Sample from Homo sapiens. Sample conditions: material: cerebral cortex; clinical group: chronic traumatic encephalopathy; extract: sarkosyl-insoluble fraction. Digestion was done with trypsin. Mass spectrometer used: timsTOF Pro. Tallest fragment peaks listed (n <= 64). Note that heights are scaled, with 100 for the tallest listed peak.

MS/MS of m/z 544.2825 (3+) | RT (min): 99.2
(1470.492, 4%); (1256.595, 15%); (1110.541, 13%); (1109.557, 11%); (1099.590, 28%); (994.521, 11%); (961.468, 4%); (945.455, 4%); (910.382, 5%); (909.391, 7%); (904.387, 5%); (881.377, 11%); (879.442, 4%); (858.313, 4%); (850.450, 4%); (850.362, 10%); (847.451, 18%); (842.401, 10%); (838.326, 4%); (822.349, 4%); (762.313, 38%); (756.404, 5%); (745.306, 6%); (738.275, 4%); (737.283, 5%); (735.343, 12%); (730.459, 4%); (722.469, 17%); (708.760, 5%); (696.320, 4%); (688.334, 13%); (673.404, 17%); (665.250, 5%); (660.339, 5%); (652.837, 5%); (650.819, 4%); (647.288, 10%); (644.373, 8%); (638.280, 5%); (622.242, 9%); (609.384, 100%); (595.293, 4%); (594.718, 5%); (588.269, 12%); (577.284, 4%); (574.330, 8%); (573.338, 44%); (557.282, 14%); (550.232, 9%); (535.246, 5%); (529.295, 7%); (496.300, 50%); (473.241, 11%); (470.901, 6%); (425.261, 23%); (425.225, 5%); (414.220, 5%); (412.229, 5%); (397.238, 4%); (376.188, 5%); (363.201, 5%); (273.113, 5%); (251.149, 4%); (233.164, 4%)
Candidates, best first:
1. C[Propionamide]PFIDDFILALHR [confident, 99%]
Formula: C76H115N19O19S; Monoisotopic mass: 1629.8337 Da; Mass error: -4.9 ppm; Share of listed intensity explained: 41%; Bonds covered: 7 of 12; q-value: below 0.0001; Taxon: Homo sapiens; Neutral mass: 1629.826 Da; Stretches of unproven order: C1-I4, L11-R13
Annotated peaks:
- 609.384: y5+
- 496.300: y4+
- 762.313: b6+
- 1099.590: y9+
- 425.261: y3+
- 722.469: y6+
- 588.269: int. PFIDD
- 473.241: int. PFID
- 647.288: b5+
Apparently also in the isolation window: FDLFDFC[Propionamide]YHLLK (3+, m/z 544.61): b3+ 376.188, b5+ 638.280, y5+ 673.404, y6+ 847.451, y7+ 994.521